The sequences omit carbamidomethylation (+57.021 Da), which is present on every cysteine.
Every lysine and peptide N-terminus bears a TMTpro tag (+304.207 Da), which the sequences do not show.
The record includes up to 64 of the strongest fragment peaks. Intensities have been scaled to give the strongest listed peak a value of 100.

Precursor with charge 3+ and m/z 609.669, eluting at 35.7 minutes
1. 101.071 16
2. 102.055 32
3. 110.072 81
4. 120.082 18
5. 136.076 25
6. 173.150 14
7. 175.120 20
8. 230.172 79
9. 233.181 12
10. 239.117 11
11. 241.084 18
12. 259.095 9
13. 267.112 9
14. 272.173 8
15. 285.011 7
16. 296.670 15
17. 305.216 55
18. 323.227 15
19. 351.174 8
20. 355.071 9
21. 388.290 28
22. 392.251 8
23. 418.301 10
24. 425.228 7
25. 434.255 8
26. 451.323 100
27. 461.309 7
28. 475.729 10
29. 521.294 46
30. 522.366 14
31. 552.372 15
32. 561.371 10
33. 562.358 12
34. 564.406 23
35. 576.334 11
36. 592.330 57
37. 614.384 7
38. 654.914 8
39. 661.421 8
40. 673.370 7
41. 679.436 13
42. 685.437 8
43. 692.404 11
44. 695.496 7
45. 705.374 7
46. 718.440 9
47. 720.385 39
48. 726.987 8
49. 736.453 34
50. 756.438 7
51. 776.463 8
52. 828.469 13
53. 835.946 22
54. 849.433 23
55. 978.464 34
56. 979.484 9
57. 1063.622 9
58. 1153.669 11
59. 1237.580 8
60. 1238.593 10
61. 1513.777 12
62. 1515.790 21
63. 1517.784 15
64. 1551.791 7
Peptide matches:
  SEAQEEIGDLK - 0.90
Modifications: only the fixed ones | Matched intensity: 41% | Cleavages seen: 10 of 10 | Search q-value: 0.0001 | Protein match: Cytospin-A (Specc1l, Q2KN98) | Residues: 766-776
Fragment annotation: 101.071 -> Imm-Q, 102.055 -> Imm-E, 305.216 -> whole tag, 392.251 -> b1, 451.323 -> y1, 521.294 -> b2, 564.406 -> y2, 592.330 -> b3, 661.421 -> y3-H2O, 679.436 -> y3, 718.440 -> y4-H2O, 720.385 -> b4, 736.453 -> y4, 849.433 -> b5, 978.464 -> b6

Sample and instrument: The biological source of the sample is Mus musculus. Sample conditions: material: medial prefrontal cortex. The peptides result from digestion with trypsin. Spectra from Orbitrap Fusion Lumos.